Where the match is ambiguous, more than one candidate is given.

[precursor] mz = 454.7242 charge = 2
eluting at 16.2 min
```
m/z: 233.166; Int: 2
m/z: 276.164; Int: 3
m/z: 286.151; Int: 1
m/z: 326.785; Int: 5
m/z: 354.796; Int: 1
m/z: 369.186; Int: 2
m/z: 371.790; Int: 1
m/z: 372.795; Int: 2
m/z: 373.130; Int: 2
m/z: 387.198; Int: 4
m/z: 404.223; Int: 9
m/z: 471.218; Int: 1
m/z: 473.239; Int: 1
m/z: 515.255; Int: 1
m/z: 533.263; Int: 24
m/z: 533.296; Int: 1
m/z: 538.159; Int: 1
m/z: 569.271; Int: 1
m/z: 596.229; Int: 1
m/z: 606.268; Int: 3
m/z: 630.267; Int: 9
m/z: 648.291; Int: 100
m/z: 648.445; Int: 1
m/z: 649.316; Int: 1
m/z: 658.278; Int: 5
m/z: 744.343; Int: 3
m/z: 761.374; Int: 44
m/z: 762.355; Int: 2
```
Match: FQDEKNK (confidence 35%)
Neutral mass: 907.434 Da
Peak assignments: b5+ (648.291), b6-H2O+ (744.343), y6+ (761.374), b6+ (762.355)

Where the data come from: Organism: Bos taurus. Protease: trypsin. Tandem mass spectra were obtained on timsTOF Pro.